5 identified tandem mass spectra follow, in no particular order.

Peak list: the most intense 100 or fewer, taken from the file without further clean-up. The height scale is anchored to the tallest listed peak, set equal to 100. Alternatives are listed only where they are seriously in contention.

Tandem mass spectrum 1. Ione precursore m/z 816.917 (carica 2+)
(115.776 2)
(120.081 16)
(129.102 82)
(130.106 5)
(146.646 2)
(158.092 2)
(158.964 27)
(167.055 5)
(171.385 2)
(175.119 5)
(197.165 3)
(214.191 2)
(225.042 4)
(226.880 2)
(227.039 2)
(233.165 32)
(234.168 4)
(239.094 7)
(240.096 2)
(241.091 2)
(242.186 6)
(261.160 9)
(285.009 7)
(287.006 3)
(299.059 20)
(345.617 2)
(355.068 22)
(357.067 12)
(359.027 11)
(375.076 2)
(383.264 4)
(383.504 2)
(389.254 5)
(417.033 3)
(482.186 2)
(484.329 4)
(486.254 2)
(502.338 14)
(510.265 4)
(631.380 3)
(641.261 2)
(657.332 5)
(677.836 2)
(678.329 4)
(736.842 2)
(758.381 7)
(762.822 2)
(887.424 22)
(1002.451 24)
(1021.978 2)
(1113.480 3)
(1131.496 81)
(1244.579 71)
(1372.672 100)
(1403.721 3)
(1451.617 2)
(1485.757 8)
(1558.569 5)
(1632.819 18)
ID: FIKIEDETFSTFR - secure, 99%
Cleavages seen: 10 of 12
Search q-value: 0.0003
Annotation: 175.12 [y1], 510.27 [y4], 657.33 [y5], 758.38 [y6], 887.42 [y7], 1002.45 [y8], 1131.50 [y9], 1244.58 [y10], 1372.67 [y11], 1485.76 [y12], 261.16 [b2], 389.25 [b3], 502.34 [b4], 631.38 [b5], 158.09 [y1-NH3], 1113.48 [y9-H2O], 677.84 [y11-H2O^2], 678.33 [y11-NH3^2], 484.33 [b4-H2O], 233.17 [a2], 1632.82 [precursor], 214.19 [internal IK-CO], 242.19 [internal IK], 486.25 [internal KIED], 120.08 [imm. F], 234.17 [a2+i]

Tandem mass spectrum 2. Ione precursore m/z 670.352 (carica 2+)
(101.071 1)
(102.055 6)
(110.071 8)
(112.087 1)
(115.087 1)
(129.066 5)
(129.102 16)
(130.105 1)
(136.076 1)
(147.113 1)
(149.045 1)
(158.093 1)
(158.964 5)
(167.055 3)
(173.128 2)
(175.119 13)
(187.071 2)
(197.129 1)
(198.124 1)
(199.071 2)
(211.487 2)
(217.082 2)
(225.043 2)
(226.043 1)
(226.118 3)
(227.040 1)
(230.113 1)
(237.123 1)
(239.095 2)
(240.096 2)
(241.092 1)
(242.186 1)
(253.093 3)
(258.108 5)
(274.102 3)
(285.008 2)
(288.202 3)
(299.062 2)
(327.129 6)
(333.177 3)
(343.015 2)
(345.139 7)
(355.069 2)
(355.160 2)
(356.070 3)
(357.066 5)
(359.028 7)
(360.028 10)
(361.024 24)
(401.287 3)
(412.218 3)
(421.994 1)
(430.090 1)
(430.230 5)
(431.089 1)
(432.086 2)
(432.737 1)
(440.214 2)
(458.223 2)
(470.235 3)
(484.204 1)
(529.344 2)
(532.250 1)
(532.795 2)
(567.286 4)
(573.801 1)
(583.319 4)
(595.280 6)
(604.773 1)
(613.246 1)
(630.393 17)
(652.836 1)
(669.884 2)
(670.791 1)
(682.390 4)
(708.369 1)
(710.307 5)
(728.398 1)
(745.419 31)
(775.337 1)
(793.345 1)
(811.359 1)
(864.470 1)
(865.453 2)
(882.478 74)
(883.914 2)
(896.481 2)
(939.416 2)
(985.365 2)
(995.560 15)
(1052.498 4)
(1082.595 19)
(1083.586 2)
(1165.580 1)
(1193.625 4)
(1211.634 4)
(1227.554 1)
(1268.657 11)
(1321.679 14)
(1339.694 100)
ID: AGESLHDTQLIR - secure, 99%
Cleavages seen: 11 of 11
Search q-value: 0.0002
Annotation: 175.12 [y1], 288.20 [y2], 401.29 [y3], 529.34 [y4], 630.39 [y5], 745.42 [y6], 882.48 [y7], 995.56 [y8], 1082.60 [y9], 1211.63 [y10], 1268.66 [y11], 129.07 [b2], 258.11 [b3], 345.14 [b4], 458.22 [b5], 595.28 [b6], 710.31 [b7], 811.36 [b8], 939.42 [b9], 1052.50 [b10], 1165.58 [b11], 158.09 [y1-NH3], 728.40 [y6-NH3], 864.47 [y7-H2O], 865.45 [y7-NH3], 432.74 [y7-H2O^2], 532.80 [y9-H2O^2], 1193.63 [y10-H2O], 240.10 [b3-H2O], 327.13 [b4-H2O], 440.21 [b5-H2O], 793.35 [b8-H2O], 101.07 [a2], 230.11 [a3], 430.23 [a5], 567.29 [a6], 1339.69 [precursor], 187.07 [internal GE], 199.07 [internal ES-H2O], 217.08 [internal ES], 253.09 [internal HD], 274.10 [internal GES], 102.06 [imm. E], 110.07 [imm. H], 112.09 [imm. R-NH3]

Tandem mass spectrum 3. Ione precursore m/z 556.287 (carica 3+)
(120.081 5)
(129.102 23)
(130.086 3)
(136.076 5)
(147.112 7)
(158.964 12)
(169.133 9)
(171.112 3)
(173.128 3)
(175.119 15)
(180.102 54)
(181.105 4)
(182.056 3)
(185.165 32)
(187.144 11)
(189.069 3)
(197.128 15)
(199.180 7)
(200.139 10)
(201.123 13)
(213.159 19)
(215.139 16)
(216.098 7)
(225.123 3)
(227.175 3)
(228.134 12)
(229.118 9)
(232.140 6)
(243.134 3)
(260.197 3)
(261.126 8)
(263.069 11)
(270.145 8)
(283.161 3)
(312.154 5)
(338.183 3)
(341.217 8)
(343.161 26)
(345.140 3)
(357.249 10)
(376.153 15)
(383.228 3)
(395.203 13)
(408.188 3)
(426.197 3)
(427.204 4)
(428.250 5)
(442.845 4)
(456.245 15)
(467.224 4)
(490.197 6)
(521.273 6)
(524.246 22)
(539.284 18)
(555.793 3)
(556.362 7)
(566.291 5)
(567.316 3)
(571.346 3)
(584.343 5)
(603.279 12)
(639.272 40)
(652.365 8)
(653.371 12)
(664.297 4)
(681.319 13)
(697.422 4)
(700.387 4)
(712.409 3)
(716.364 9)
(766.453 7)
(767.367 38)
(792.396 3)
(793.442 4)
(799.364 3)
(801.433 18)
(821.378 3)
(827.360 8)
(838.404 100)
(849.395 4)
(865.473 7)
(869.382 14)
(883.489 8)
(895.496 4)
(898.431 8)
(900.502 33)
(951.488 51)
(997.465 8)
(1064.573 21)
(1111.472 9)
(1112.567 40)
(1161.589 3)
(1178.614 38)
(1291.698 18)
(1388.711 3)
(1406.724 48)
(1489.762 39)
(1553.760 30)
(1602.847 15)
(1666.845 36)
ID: LM(+15.99)DINLIAKDEYGR - secure, 99%
Cleavages seen: 13 of 13
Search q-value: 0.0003
Annotation: 175.12 [y1], 232.14 [y2], 395.20 [y3], 524.25 [y4], 639.27 [y5], 767.37 [y6], 838.40 [y7], 951.49 [y8], 1064.57 [y9], 1178.61 [y10], 1291.70 [y11], 1406.72 [y12], 1553.76 [y13], 261.13 [b2], 376.15 [b3], 603.28 [b5], 716.36 [b6], 821.38 [y7-NH3], 1161.59 [y10-NH3], 1388.71 [y12-H2O], 1489.76 [y13-CH4SO], 197.13 [b2-CH4SO], 312.15 [b3-CH4SO], 539.28 [b5-CH4SO], 652.37 [b6-CH4SO], 1666.85 [precursor], 199.18 [internal LI-CO], 200.14 [internal AK], 201.12 [internal DI-CO], 227.18 [internal LI], 228.13 [internal IN], 229.12 [internal DI], 263.07 [internal M(+15.99)D], 341.22 [internal INL], 343.16 [internal DIN], 428.25 [internal IAKD], 456.25 [internal DINL], 490.20 [internal M(+15.99)DIN], 136.08 [imm. Y]

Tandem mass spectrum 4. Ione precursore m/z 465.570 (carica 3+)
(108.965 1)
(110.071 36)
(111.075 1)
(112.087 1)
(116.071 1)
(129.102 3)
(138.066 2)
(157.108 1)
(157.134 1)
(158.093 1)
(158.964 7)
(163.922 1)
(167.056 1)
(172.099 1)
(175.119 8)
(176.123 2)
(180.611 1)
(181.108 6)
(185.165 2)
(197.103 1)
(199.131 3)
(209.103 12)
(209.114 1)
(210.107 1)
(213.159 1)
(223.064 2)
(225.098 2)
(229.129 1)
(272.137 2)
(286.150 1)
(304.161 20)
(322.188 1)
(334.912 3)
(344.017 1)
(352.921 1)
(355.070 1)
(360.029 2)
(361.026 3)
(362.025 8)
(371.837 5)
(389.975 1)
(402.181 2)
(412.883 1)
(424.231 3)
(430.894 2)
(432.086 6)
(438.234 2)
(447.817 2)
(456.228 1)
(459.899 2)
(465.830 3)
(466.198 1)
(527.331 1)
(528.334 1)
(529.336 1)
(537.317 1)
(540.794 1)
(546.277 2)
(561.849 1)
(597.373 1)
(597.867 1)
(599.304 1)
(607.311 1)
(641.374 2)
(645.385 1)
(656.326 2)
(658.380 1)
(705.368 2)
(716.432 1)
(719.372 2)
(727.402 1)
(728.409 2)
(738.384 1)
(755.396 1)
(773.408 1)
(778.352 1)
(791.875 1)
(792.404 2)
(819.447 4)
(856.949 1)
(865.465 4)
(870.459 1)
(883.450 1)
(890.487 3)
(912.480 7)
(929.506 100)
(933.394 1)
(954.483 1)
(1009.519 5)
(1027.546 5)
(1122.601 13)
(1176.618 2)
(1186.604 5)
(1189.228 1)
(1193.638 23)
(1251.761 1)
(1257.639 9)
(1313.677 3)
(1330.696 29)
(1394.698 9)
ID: HALTIHM(+15.99)RDER - probable, 90%
Cleavages seen: 5 of 10
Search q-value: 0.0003
Annotation: 175.12 [y1], 304.16 [y2], 1186.60 [y9], 1257.64 [y10], 209.10 [b2], 322.19 [b3], 546.28 [b9^2], 157.11 [y1-H2O], 158.09 [y1-NH3], 286.15 [y2-H2O], 1009.52 [y8-CH4SO], 1122.60 [y9-CH4SO], 1193.64 [y10-CH4SO], 1027.55 [b9-CH4SO], 181.11 [a2], 459.90 [precursor-NH3^3], 1394.70 [precursor], 110.07 [imm. H], 112.09 [imm. R-NH3], 111.08 [imm. H+i], 176.12 [y1+i], 210.11 [b2+i]

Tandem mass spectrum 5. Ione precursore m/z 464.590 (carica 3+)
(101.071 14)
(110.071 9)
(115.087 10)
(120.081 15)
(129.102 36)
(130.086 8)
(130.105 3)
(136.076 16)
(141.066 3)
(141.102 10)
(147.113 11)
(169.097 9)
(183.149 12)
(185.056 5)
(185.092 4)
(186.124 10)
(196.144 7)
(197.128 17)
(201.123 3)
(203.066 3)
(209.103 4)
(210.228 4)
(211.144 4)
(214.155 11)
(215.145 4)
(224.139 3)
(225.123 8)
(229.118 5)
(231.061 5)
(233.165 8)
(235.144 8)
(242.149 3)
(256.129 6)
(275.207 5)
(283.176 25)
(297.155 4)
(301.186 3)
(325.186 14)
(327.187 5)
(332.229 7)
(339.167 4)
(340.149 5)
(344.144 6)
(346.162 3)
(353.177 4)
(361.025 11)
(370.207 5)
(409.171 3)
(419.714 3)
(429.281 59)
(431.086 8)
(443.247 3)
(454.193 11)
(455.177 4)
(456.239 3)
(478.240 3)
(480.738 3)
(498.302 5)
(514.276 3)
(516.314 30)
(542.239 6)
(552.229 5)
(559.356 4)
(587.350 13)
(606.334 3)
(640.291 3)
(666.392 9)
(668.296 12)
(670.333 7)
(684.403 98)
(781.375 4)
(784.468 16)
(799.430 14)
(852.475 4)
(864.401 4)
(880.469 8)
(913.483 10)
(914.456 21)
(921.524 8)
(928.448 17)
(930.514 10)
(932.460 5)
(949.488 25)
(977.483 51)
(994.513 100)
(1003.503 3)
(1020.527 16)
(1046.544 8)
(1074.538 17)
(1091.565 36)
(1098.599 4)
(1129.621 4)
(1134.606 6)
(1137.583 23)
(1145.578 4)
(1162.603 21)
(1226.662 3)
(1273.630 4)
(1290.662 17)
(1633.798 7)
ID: YVAHHPQASIIR - probable, 90%
Cleavages seen: 5 of 11
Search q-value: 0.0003
Annotation: 559.36 [y5], 784.47 [y7], 921.52 [y8], 1129.62 [y10], 353.18 [b6^2], 606.33 [y11-NH3^2], 235.14 [a2], 101.07 [imm. Q], 110.07 [imm. H], 136.08 [imm. Y]

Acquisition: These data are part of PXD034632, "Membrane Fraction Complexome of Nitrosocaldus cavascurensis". Species of origin: Candidatus Nitrosocaldus cavascurensis. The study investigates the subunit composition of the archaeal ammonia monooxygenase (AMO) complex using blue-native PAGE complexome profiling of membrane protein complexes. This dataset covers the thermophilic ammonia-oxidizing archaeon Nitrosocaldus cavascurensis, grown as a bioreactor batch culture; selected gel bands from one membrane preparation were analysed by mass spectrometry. Protease for the digest: trypsin. Mass spectrometer: Q Exactive HF. Fragments with a clear isotope pattern were recalculated as singly charged ions.